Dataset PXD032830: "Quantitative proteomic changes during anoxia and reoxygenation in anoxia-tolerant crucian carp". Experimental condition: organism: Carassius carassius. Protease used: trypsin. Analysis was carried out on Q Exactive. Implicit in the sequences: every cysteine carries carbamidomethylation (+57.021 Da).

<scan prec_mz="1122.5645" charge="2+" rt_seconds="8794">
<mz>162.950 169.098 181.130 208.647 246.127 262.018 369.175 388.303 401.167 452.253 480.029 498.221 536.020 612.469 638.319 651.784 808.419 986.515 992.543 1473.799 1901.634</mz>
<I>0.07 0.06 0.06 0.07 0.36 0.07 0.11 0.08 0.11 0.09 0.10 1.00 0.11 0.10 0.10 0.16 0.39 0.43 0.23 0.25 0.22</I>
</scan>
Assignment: CLPPSTDPAEAIAIGAVEASFK (possible)
Measured neutral mass: 2243.114 Da
Fragment annotation: {"a2+": 246.13, "int(PAEA)": 369.18, "int(PSTD)": 401.17, "y4+": 452.25, "int(PPSTD)": 498.22, "y8+": 808.42, "y10+": 992.54, "y15+": 1473.80}